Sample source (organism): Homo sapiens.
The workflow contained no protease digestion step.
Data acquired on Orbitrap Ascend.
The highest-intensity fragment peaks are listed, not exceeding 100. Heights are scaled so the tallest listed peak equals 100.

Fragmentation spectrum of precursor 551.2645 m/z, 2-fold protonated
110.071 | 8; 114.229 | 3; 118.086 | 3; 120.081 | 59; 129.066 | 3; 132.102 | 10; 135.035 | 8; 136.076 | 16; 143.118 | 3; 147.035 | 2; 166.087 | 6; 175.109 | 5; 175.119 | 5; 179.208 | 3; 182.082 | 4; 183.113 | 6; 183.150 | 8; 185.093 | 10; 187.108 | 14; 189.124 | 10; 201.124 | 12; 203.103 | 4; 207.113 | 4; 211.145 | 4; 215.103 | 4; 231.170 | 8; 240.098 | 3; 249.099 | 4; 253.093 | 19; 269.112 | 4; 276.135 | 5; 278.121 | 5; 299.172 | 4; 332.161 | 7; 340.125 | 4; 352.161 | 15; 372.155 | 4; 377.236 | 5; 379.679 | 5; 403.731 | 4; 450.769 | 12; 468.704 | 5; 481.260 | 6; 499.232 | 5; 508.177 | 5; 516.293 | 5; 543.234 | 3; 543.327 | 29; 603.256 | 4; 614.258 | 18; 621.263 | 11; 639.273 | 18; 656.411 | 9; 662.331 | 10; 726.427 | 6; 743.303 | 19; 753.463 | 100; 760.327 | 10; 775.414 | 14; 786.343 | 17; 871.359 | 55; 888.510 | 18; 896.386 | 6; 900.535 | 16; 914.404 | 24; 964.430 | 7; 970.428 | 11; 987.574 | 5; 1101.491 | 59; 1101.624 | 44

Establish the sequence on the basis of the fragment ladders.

Precursor neutral mass is 1100.514 Da (m/z 551.2645, charge state 2+).

b ladder from the N-terminus, baseline proton = 1.007:
b2 253.093: +252.086 = a gap consistent with D + H
b3 352.161: +99.068 = V
b4 499.232: +147.071 = F
b5 614.258: +115.026 = D
b6 743.303: +129.045 = E
b7 871.359: +128.056 = Q
b8 970.428: +99.069 = V
From the last b ion to the whole peptide (MH+, less water): 113.08 = L/I

Result: <252.086>VFDEQVL, incomplete where a mass is shown. Any L could be I.

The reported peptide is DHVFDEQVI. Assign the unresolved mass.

DH accounts for the 252.086 gap (calc. 252.086).
Calculated mass 1100.514 Da; observed 1100.514 Da.

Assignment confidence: high, 99%
Assignments:
mz,ion
132.102,y1
231.170,y2
253.093,b2
352.161,b3
499.232,b4
614.258,b5
743.303,b6
372.155,b6++
871.359,b7
970.428,b8
110.071,Imm-H
120.081,Imm-F